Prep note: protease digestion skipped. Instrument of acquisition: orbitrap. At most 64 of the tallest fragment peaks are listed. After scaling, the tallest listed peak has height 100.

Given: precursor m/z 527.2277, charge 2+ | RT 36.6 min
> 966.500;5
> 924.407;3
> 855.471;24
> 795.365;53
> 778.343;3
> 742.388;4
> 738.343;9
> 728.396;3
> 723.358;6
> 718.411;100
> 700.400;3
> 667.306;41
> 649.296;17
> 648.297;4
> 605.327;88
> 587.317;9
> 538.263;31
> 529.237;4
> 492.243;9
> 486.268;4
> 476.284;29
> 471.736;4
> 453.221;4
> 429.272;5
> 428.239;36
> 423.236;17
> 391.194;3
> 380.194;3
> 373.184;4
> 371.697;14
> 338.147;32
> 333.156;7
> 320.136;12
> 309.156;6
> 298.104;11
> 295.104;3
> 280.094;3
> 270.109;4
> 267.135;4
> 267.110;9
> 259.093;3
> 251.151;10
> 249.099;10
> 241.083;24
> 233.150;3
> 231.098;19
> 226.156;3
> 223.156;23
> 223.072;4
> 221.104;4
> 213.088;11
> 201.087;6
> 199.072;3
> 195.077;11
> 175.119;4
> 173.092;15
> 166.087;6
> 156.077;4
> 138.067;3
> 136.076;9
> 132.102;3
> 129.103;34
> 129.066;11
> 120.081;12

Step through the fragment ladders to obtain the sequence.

Precursor m/z 527.2277, charge 2+, neutral mass 1052.441 Da.

y series, read from the C-terminus, starting from water plus a proton (19.018):
y1 166.087: +147.069 = F
y2 267.135: +101.048 = T
y3 423.236: +156.101 = R
y4 538.263: +115.027 = D
y5 667.306: +129.043 = E
y6 738.343: +71.037 = A
y7 795.365: +57.022 = G
y8 924.407: +129.042 = E
Spacing between the final y ion and MH+: 129.04 = E

It matches EEGAEDRTF, which is 1052.441 Da by calculation.

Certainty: 99%
What each peak is: 795.365 = y7 | 667.306 = y5 | 538.263 = y4 | 241.083 = b2-H2O | 231.098 = a2 | 423.236 = y3 | 649.296 = y5-H2O | 120.081 = imm(F) | 298.104 = b3-H2O | 738.343 = y6 | 166.087 = y1 | 373.184 = internal-DRT | 267.135 = y2 | 924.407 = y8 | 259.093 = b2 | 778.343 = y7-NH3